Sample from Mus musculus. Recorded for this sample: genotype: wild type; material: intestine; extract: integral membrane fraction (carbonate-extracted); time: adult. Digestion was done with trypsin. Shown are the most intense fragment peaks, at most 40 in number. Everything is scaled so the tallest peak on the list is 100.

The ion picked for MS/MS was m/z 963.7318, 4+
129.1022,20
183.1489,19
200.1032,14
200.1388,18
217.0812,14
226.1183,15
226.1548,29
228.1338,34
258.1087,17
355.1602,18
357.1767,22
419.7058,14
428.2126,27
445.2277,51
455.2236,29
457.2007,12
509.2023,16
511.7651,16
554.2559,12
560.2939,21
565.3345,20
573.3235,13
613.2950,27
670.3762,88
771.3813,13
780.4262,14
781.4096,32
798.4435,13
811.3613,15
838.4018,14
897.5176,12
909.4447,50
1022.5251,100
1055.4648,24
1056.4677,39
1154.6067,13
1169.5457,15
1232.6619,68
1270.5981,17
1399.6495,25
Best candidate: KGSPDQPQALPLPEQAQEQAQEQAQEQVQPKPLES
Reliability: 90%
Other candidates: n/a
Modifications: none
Mass error: +0.2 ppm
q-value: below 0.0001
From protein: Apolipoprotein A-IV (Apoa4, P06728)
Residues: 361-395
Neutral mass: 3850.898 Da
Residues whose order the peaks leave open: K1-Q6, P7-Q8, P13-Q25, E26-V28, P32-S35
Annotation: int(QA) (200.1032), int(QV-CO) (200.1388), y2-H2O+ (217.0812), int(QP) (226.1183), int(PK) (226.1548), int(QV) (228.1338), int(EQ) (258.1087), int(PEQ) (355.1602), int(EQV) (357.1767), b8++ (419.7058), y4+ (445.2277), b9++ (455.2236), int(EQAQ) (457.2007), b10++ (511.7651), int(PEQAQ) (554.2559), b11++ (560.2939), int(PKPLE) (565.3345), y5+ (573.3235), b6+ (613.2950), y6+ (670.3762), y7-H2O+ (780.4262), y7-NH3+ (781.4096), y7+ (798.4435), b8+ (838.4018), b9+ (909.4447), b10+ (1022.5251), y10+ (1154.6067), b12+ (1232.6619)